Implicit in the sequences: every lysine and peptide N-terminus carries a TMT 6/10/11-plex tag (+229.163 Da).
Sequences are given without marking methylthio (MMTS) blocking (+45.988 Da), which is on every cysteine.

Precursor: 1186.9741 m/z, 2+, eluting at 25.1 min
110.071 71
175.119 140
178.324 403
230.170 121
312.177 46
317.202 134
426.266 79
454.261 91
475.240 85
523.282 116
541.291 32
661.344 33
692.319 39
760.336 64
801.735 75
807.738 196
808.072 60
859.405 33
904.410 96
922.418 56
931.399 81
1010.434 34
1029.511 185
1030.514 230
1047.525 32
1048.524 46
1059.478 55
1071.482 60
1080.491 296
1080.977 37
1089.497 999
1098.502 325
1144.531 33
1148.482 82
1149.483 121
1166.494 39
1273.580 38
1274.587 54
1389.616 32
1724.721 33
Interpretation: SHS[Phospho]HEDEDGIVSS[Phospho]EYHR
P(correct): 0.50
Other contenders: SHS[Phospho]HEDEDGIVS[Phospho]SEYHR 0.50
The peaks do not settle the modification site.
Protein: Histidine rich calcium binding protein (Hrc, G5E8J6); Protein's organism: Mus musculus; Measured neutral mass: 2371.934 Da
Annotated peaks, assuming the first:
110.071 71 imm. H
175.119 140 y1
178.324 403 unknown
230.170 121 whole tag
312.177 46 y2
317.202 134 b1
426.266 79 a2
454.261 91 b2
475.240 85 y3
523.282 116 b3-H3PO4
541.291 32 unknown
661.344 33 unknown
692.319 39 unknown
760.336 64 y6-H3PO4
801.735 75 unknown
807.738 196 unknown
808.072 60 unknown
859.405 33 y7-H3PO4
904.410 96 b6-H3PO4
922.418 56 unknown
931.399 81 unknown
1010.434 34 unknown
1029.511 185 y9-H3PO4
1030.514 230 y9-H3PO4 isotope
1047.525 32 unknown
1048.524 46 unknown
1059.478 55 unknown
1071.482 60 unknown
1080.491 296 unknown
1080.977 37 unknown
1089.497 999 unknown
1098.502 325 unknown
1144.531 33 y10-H3PO4
1148.482 82 b8-H3PO4
1149.483 121 unknown
1166.494 39 unknown
1273.580 38 y11-H3PO4
1274.587 54 y11-H3PO4 isotope
1389.616 32 unknown
1724.721 33 unknown

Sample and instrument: Origin (species): Mus musculus. Experimental condition: strain: C57BL/6J; material: quadriceps muscle; extract: TiO2 phosphopeptide enrichment (acetyl-lysine flow-through); sex: male; mixed groups: young, aged, aged + Corylin, pooled reference. Protein cleavage by trypsin. The mass spectrometer was Orbitrap Fusion Lumos.